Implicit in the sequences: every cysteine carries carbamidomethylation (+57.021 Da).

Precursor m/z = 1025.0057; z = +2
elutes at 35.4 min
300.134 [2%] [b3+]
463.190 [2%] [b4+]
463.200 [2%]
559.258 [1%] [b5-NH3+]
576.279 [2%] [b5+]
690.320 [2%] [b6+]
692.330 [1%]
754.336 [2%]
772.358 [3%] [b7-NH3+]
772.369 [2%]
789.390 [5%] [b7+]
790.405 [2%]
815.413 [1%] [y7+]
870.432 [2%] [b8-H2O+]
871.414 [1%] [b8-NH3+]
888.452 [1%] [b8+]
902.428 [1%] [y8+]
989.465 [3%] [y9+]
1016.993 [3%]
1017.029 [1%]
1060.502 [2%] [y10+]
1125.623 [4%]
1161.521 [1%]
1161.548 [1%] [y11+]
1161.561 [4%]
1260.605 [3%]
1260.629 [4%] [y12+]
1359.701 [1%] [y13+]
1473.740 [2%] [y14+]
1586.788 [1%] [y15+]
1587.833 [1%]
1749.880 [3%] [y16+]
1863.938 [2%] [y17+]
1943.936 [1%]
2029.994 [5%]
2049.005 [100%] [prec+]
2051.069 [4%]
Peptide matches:
1. NANYLNVVTASSHDSSTLR [confident, 99%]
Modifications: none
Chemical formula: C85H137N27O32
Share of listed intensity explained: 80%
Cleavages seen: 11 of 18
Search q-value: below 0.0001
Source protein: 4-alpha-glucanotransferase (D1632_04330, A0A3M7LED3)
Protein positions: 751-769
Measured neutral mass: 2047.997 Da
Order not shown by the fragments: N1-A2, H13-R19

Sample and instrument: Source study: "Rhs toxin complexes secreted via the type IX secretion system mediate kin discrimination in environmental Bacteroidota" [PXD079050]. Source species: Chryseobacterium nematophagum. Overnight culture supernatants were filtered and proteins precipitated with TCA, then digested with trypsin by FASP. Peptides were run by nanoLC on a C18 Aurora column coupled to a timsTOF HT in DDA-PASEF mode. Sample details: material: culture supernatant (secreted proteins); time: overnight culture; extract: TCA precipitation. Proteins were cut into peptides with trypsin. Tandem mass spectra were obtained on timsTOF HT.